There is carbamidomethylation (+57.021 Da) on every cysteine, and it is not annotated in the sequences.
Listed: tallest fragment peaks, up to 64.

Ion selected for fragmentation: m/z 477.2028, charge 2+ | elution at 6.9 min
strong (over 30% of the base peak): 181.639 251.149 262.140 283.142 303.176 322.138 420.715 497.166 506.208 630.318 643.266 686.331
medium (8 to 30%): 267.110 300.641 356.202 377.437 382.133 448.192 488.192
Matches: {"YFHEDDK": "probable, 90%"}
Molecular formula: C43H56N10O15
Monoisotopic mass: 952.3927 Da
Share of listed intensity explained: 41%
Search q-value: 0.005
Protein match: Triosephosphate isomerase (TPI1, P00942)
Taxon: Saccharomyces cerevisiae
Neutral mass: 952.391 Da
Residues whose order the peaks leave open: Y1-F2, E4-D5, D6-K7
Annotated peaks:
262.140	y2
506.208	y4
643.266	y5
322.138	y5++
448.192	b3
488.192	y4-H2O
283.142	a2
382.133	internal HED

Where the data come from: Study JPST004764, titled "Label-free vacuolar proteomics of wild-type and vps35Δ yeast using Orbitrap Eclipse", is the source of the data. The analysed material came from Saccharomyces cerevisiae. Vacuole isolation from stationary-phase cells; digestion with the Preomics iST kit; label-free DDA on an Orbitrap Eclipse with FAIMS (-45/-65 V); Proteome Discoverer search against UniProt yeast, 1% FDR. The sample: strain: BY4741; material: isolated vacuoles; genotype: wild type; time: stationary phase. The sample was digested using trypsin. Mass spectrometer: Orbitrap Eclipse. Fragmentation method: HCD.